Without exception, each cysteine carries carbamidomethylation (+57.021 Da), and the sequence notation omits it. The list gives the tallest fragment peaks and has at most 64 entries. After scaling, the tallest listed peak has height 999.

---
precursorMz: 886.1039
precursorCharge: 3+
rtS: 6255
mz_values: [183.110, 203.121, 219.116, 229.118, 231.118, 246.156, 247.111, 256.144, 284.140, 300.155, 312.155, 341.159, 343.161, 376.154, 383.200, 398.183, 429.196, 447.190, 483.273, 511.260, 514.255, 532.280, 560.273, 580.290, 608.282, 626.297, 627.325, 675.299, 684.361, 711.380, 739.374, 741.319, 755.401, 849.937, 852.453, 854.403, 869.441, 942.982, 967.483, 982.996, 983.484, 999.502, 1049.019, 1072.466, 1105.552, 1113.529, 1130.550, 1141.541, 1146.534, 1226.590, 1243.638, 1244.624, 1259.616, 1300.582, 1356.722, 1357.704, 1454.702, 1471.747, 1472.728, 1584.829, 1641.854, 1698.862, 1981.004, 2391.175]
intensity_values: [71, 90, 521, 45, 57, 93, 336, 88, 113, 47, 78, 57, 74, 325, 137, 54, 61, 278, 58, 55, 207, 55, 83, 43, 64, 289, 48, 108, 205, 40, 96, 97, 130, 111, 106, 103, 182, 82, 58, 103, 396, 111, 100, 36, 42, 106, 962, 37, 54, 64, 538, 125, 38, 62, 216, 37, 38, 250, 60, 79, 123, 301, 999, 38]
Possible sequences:
* M(ox)VEALDPWGGLDIIFNNAGIMHAR	near certain
PTMs: oxidation on M1
Precursor error: -1.5 ppm
Protein match: Uncharacterized protein (SMACR_05988, A0A8S8ZXA1)
Protein's organism: Sordaria macrospora
Precursor neutral mass: 2655.290 Da
Residues whose order the peaks leave open: M1-V2, G19-I20, M21-H22, A23-R24
Peak labels: 1130.55 y10 | 1243.64 y11 | 219.12 a2 | 983.48 y9 | 247.11 b2 | 376.15 b3 | 1698.86 y16 | 626.30 internal-PWGGLD | 447.19 b4 | 1471.75 y13 | 1356.72 y12 | 514.26 y4 | 684.36 y6 | 869.44 y8 | 755.40 y7 | 1641.85 y15 | 284.14 internal-PW | 849.94 y16 2+ | 675.30 b6 | 1113.53 y10-NH3 | 983.00 y18-NH3 2+ | 1049.02 y19 2+ | 246.16 y2 | 256.14 internal-PW-CO | 560.27 b5 | 942.98 y17 2+ | 1584.83 y14 | 312.16 b3-CH4SO | 343.16 internal-GGLD | 1300.58 b12 | 429.20 internal-EALD | 341.16 internal-PWG | 532.28 a5 | 398.18 internal-PWGG | 300.16 internal-VEA | 229.12 internal-VE | 1105.55 y20 2+ | 1454.70 y13-NH3 | 1072.47 b10

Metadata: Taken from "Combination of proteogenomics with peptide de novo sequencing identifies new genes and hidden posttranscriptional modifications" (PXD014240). The sample material stems from Sordaria macrospora. Sample conditions: strain: R19027 (wild type); genotype: wild type; genome: PRJNA391581; material: mycelium; time: 7 days; medium: BMM liquid medium; method: trypsin digestion, pH 8. Digestion protease: trypsin.